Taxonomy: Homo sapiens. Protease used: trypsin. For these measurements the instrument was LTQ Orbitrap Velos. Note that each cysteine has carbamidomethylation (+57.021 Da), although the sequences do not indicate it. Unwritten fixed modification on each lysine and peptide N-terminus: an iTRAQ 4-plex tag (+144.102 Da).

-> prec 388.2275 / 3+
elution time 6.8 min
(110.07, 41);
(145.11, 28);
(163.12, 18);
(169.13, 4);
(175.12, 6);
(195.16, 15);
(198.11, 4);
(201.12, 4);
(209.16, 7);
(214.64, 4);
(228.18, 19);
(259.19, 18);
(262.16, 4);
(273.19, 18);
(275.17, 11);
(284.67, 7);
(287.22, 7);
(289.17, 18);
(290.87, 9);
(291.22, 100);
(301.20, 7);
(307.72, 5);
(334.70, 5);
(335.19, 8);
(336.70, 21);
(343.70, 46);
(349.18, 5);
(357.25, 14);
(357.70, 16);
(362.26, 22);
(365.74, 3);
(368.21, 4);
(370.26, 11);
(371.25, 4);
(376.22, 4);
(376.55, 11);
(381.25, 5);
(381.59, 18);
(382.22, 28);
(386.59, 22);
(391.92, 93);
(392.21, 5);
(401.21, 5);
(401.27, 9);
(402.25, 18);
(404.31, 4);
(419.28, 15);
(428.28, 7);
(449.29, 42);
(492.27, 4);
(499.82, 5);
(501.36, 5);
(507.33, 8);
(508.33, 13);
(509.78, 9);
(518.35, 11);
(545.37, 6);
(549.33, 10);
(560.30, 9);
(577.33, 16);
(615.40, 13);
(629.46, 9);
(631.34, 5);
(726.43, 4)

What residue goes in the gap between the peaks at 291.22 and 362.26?
The observed gap, 71.04, agrees with the residue mass of alanine (A), 71.04.

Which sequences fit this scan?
{"RFEHSAK": 0.85}

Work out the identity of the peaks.
291.22: y1, 362.26: y2, 449.29: y3, 577.33: b3, 289.17: b3^2+, 357.70: b4^2+, 401.21: b5^2+, 284.67: y4-18^2+, 560.30: b3-17, 349.18: b4-17^2+, 392.21: b5-18^2+, 549.33: a3, 382.22: parent-18^3+, 110.07: imm. H, 145.11: cleaved tag

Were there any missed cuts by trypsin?
After R1; 1 in total.

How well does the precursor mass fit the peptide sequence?
Since the calculated m/z is 388.2239, the error works out to +9.3 ppm.

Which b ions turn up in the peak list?
b3, b4 and b5.